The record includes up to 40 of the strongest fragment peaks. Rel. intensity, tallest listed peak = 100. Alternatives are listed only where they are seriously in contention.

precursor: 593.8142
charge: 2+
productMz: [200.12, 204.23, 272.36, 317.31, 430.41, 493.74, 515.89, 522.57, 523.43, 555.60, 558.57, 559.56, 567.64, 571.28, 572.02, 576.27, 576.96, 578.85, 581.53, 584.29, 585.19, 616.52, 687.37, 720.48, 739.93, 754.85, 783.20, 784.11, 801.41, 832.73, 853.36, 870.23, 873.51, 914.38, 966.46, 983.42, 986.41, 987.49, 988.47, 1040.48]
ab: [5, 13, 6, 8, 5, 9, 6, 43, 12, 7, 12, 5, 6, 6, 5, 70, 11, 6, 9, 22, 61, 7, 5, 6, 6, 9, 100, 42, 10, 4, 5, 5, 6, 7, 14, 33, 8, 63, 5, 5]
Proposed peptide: AQGENAWLIGK
Conf.: confident
Modifications: none | Bond coverage: 9 of 10 | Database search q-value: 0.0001 | Neutral mass: 1185.614 Da
Ion assignments:
b2	200.12
y2	204.23
y3	317.31
y4	430.41
y10++	558.57
b6	571.28
parent-H2O++	585.19
y5	616.52
y6	687.37
y7	801.41
b8-NH3	853.36
b9-NH3	966.46
b9	983.42
y9	987.49
y9 iso1	988.47
b10	1040.48

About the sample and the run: The study's record names Bathymodiolus thermophilus and Bathymodiolus azoricus. Sample details: material: gill tissue. Proteolytic enzyme: trypsin. Fragment tolerance: 0.5 m/z.